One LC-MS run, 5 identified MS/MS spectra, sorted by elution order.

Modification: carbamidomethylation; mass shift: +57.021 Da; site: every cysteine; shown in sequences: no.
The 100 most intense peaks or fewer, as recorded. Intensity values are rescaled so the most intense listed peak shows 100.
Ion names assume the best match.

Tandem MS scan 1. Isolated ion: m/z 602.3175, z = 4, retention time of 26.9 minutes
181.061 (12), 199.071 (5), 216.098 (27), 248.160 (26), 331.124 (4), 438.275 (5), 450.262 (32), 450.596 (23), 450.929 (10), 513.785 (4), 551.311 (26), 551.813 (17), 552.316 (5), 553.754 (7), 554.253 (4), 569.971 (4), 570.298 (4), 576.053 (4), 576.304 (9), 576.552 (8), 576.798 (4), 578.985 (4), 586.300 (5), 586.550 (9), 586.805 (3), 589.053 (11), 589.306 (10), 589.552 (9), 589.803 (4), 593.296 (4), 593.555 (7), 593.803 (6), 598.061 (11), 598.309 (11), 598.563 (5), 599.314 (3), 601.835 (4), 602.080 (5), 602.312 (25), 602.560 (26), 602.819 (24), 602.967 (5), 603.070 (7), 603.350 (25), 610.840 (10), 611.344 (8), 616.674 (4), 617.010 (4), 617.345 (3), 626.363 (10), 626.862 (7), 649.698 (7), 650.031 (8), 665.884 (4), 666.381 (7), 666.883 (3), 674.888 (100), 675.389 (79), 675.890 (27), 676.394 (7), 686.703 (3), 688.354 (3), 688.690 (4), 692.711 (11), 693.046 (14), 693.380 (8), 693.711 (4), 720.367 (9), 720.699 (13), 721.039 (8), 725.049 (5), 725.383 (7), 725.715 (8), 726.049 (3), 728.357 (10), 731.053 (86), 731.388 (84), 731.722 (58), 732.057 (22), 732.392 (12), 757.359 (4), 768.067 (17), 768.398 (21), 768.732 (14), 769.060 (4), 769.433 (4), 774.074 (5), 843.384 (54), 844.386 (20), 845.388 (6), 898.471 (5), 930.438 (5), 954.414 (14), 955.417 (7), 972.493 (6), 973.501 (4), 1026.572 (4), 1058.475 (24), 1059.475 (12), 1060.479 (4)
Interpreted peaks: 199.07 = b2-NH3 | 216.10 = b2 | 248.16 = y2 | 331.12 = b3 | 450.26 = y11+++ | 450.60 = y11+++ 13C | 450.93 = y11+++ 13C2 | 513.79 = y8++ | 578.99 = y14+++ | 598.06 = precursor-NH3++++ | 598.31 = precursor-NH3++++ 13C | 598.56 = precursor-NH3++++ 13C2 | 602.31 = precursor++++ | 602.56 = precursor++++ 13C | 616.67 = y15+++ | 617.01 = y15+++ 13C | 617.35 = y15+++ 13C2 | 626.36 = y10++ | 626.86 = y10++ 13C | 649.70 = y16+++ | 650.03 = y16+++ 13C | 665.88 = y11-H2O++ | 666.38 = y11-NH3++ | 666.88 = y11-NH3++ 13C | 674.89 = y11++ | 675.39 = y11++ 13C | 675.89 = y11++ 13C2 | 676.39 = y11++ 13C3 | 692.71 = y17+++ | 693.05 = y17+++ 13C | 693.38 = y17+++ 13C2 | 693.71 = y17+++ 13C3 | 720.37 = b18+++ | 720.70 = b18+++ 13C | 721.04 = b18+++ 13C2 | 731.05 = y18+++ | 731.39 = y18+++ 13C | 731.72 = y18+++ 13C2 | 732.06 = y18+++ 13C3 | 769.43 = y6 | 898.47 = y7 | 1026.57 = y8 | 1058.48 = b9 | 1059.48 = b9 13C | 1060.48 = b9 13C2
Peptide matches: {"SQDEVLRDDPPKKEHLRDTK": "99%"}
Share of listed intensity explained: 63%; From protein: CWF19-like protein 2 (CWF19L2, Q2TBE0)

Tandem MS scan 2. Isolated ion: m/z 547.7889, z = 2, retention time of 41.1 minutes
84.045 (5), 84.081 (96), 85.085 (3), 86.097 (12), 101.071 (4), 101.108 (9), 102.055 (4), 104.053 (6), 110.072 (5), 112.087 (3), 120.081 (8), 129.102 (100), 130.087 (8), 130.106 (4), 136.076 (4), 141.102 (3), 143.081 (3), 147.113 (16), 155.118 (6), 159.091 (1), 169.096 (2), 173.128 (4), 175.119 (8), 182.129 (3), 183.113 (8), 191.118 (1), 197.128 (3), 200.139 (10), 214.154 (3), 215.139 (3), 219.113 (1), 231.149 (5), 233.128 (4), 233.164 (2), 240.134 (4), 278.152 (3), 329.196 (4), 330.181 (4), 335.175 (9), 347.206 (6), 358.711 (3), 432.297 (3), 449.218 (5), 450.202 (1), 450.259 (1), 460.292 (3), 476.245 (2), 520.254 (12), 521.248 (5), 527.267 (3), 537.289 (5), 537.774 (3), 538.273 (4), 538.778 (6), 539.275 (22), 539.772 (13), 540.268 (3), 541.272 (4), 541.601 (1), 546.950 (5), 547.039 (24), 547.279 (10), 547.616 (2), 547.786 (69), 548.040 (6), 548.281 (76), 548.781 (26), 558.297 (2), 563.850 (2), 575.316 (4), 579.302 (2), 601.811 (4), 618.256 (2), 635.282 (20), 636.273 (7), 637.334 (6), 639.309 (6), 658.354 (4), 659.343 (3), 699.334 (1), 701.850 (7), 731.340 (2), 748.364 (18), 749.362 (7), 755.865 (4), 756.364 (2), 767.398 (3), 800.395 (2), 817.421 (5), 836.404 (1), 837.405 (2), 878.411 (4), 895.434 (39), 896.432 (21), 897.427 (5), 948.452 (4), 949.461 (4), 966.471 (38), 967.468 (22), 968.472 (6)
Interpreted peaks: 84.08 = imm K-NH3 | 85.09 = imm K-NH3 13C | 86.10 = imm L/I | 101.11 = a1 | 104.05 = imm M | 120.08 = imm F | 129.10 = y1-H2O | 130.09 = y1-NH3 | 130.11 = y1-H2O 13C | 147.11 = y1 | 182.13 = b2-H2O | 183.11 = b2-NH3 | 191.12 = internal AF-CO | 200.14 = b2 | 219.11 = internal AF | 278.15 = y2 | 329.20 = b3-H2O | 330.18 = b3-NH3 | 335.18 = y3 | 347.21 = b3 | 432.30 = a4 | 449.22 = y4 | 460.29 = b4 | 520.25 = y5 | 538.78 = precursor-H2O++ | 539.28 = precursor-NH3++ | 539.77 = precursor-NH3++ 13C | 547.79 = precursor++ | 558.30 = b5-NH3 | 575.32 = b5 | 618.26 = y6-NH3 | 635.28 = y6 | 731.34 = y7-NH3 | 748.36 = y7 | 749.36 = y7 13C | 800.40 = b8-NH3 | 817.42 = b8 | 878.41 = y8-NH3 | 895.43 = y8 | 896.43 = y8 13C | 897.43 = y8 13C2 | 948.45 = b9 | 949.46 = b9 13C | 966.47 = y9 | 967.47 = y9 13C | 968.47 = y9 13C2
Peptide matches: {"KAFIDANGMK": "99%"}
Share of listed intensity explained: 67%; From protein: Cytosolic carboxypeptidase 1 (AGTPBP1, Q9UPW5)

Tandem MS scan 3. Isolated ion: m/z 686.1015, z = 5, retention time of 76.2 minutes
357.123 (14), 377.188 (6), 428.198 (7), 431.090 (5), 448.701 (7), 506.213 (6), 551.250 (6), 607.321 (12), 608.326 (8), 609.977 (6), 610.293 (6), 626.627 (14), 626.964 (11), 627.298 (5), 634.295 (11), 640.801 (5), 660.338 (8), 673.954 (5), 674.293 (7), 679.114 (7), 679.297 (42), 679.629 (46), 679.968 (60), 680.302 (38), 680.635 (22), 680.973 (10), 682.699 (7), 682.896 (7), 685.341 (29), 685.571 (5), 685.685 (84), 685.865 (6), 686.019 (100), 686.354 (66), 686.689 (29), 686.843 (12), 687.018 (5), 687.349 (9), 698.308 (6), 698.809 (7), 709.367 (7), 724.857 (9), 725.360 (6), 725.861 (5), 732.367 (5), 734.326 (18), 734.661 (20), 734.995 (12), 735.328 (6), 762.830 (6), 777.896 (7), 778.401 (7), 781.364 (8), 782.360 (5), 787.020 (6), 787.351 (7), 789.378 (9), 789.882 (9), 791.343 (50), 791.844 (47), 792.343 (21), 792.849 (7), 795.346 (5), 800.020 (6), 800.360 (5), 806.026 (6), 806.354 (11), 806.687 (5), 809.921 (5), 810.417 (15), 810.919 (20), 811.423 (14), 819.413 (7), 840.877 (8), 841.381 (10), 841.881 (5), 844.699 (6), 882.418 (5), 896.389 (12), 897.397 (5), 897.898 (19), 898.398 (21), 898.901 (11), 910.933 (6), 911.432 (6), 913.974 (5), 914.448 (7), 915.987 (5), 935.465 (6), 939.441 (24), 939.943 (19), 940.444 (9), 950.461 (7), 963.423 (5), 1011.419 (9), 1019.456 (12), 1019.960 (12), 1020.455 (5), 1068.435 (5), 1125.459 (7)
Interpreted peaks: 448.70 = b8++ | 506.21 = b9++ | 626.63 = y18+++ | 626.96 = y18+++ 13C | 627.30 = y18+++ 13C2 | 634.30 = b6 | 660.34 = y13++ | 682.70 = precursor-NH3^5 | 682.90 = precursor-NH3^5 13C | 724.86 = y14++ | 725.36 = y14++ 13C | 725.86 = y14++ 13C2 | 732.37 = y7 | 734.33 = y20+++ | 734.66 = y20+++ 13C | 735.00 = y20+++ 13C2 | 735.33 = y20+++ 13C3 | 781.36 = b7 | 782.36 = b7 13C | 787.02 = y22+++ | 787.35 = y22+++ 13C | 789.38 = y15++ | 789.88 = y15++ 13C | 806.03 = y23+++ | 806.35 = y23+++ 13C | 806.69 = y23+++ 13C2 | 882.42 = y16++ | 896.39 = b8 | 897.40 = b8 13C | 910.93 = y17++ | 911.43 = y17++ 13C | 939.44 = y18++ | 939.94 = y18++ 13C | 940.44 = y18++ 13C2 | 1011.42 = b9 | 1019.46 = y19++ | 1019.96 = y19++ 13C | 1020.46 = y19++ 13C2 | 1068.44 = b10 | 1125.46 = b11
Peptide matches: {"TGGRFDFDDGGTYCGGWEEGKAHGHGICTGPK": "99%"}
Share of listed intensity explained: 26%; From protein: Junctophilin-1 (JPH1, Q9HDC5)

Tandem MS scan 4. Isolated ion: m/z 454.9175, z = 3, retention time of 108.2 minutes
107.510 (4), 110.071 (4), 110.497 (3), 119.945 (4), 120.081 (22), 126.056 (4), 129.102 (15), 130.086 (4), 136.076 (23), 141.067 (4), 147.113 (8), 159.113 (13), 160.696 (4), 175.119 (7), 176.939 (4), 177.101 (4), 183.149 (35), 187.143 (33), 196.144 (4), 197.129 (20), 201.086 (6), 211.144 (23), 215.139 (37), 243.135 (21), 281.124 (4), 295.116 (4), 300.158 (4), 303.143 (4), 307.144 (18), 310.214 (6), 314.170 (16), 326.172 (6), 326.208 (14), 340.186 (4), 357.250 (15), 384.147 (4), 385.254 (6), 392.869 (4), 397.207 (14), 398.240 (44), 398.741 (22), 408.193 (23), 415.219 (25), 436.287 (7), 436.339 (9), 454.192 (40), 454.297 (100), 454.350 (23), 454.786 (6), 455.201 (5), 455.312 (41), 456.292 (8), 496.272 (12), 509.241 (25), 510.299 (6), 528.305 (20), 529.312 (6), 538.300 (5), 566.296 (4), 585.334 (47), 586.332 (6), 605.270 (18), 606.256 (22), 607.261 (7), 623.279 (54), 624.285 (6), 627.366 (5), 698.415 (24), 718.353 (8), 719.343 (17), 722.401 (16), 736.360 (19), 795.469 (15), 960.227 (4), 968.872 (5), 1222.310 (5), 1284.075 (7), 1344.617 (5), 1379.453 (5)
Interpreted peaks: 129.10 = y1-H2O | 130.09 = y1-NH3 | 147.11 = y1 | 187.14 = a2 | 197.13 = b2-H2O | 215.14 = b2 | 300.16 = internal EAV | 303.14 = y5-H2O++ | 307.14 = y2 | 310.21 = b3-H2O | 314.17 = internal LEA | 398.24 = internal AVLN | 408.19 = y3 | 415.22 = internal TLEA | 509.24 = y4 | 510.30 = b5-H2O | 528.31 = b5 | 529.31 = b5 13C | 566.30 = y10-NH3++ | 605.27 = y5-H2O | 606.26 = y5-NH3 | 607.26 = y5-NH3 13C | 623.28 = y5 | 624.29 = y5 13C | 627.37 = b6 | 718.35 = y6-H2O | 719.34 = y6-NH3 | 736.36 = y6
Peptide matches: {"ITLEAVLNTTCK": "99%"}
Share of listed intensity explained: 41%; From protein: Zinc finger CCHC domain-containing protein 17 (ZCCHC17, Q9NP64)

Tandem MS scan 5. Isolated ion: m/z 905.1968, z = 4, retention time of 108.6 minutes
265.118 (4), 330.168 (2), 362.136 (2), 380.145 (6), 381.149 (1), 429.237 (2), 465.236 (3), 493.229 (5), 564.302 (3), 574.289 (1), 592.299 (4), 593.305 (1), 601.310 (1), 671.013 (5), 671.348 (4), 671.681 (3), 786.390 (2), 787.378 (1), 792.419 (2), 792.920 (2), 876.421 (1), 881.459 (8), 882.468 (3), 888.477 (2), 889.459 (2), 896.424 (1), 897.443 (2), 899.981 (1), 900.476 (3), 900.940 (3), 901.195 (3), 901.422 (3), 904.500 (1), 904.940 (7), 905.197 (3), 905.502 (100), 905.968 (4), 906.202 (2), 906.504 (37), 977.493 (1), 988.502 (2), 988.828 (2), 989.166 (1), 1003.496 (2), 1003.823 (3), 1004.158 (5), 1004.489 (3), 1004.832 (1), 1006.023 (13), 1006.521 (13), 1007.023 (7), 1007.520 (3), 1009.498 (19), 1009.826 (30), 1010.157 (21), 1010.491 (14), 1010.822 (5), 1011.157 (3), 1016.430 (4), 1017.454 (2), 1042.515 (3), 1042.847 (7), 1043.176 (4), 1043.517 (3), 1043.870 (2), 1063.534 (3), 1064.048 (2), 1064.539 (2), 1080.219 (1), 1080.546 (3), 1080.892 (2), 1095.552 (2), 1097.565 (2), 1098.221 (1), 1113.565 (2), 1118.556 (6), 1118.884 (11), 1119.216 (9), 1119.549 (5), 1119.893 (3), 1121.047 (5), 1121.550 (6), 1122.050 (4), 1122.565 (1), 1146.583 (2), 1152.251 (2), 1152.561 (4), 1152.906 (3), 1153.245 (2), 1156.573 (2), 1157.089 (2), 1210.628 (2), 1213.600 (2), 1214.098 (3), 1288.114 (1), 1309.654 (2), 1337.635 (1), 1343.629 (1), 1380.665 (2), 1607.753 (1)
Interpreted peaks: 265.12 = b2 | 330.17 = internal TDL | 362.14 = b3-H2O | 380.15 = b3 | 381.15 = b3 13C | 429.24 = internal TDLV | 465.24 = b8-NH3++ | 493.23 = b4 | 564.30 = a5 | 574.29 = b5-H2O | 592.30 = b5 | 593.31 = b5 13C | 601.31 = y5-H2O | 671.01 = y17+++ | 671.35 = y17+++ 13C | 671.68 = y17+++ 13C2 | 896.42 = b23+++ | 899.98 = y15++ | 900.48 = y15++ 13C | 900.94 = precursor-NH3++++ | 901.20 = precursor-NH3++++ 13C | 905.20 = precursor++++ | 1006.02 = y17++ | 1006.52 = y17++ 13C | 1007.02 = y17++ 13C2 | 1007.52 = y17++ 13C3 | 1009.50 = y26+++ | 1009.83 = y26+++ 13C | 1010.16 = y26+++ 13C2 | 1010.49 = y26+++ 13C3 | 1042.52 = y27+++ | 1042.85 = y27+++ 13C | 1043.18 = y27+++ 13C2 | 1043.52 = y27+++ 13C3 | 1063.53 = y18++ | 1080.22 = y28+++ | 1080.55 = y28+++ 13C | 1118.56 = y29+++ | 1118.88 = y29+++ 13C | 1119.22 = y29+++ 13C2 | 1119.55 = y29+++ 13C3 | 1121.05 = y19++ | 1121.55 = y19++ 13C | 1122.05 = y19++ 13C2 | 1152.25 = y30+++ | 1156.57 = y20++ | 1213.60 = y21++ | 1214.10 = y21++ 13C | 1607.75 = b14
Peptide matches: {"YTDLVPKEVM(+15.99)NADDPDLQRPDEEAIKEITEK": "99%"}
Share of listed intensity explained: 51%; From protein: SNW domain-containing protein 1 (SNW1, Q13573)

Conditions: Species sampled: Homo sapiens. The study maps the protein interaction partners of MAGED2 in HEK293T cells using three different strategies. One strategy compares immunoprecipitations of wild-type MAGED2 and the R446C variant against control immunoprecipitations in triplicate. Sample conditions: strain: HEK293T; material: cells. Proteins were cut into peptides with trypsin. The method of fragmentation was HCD.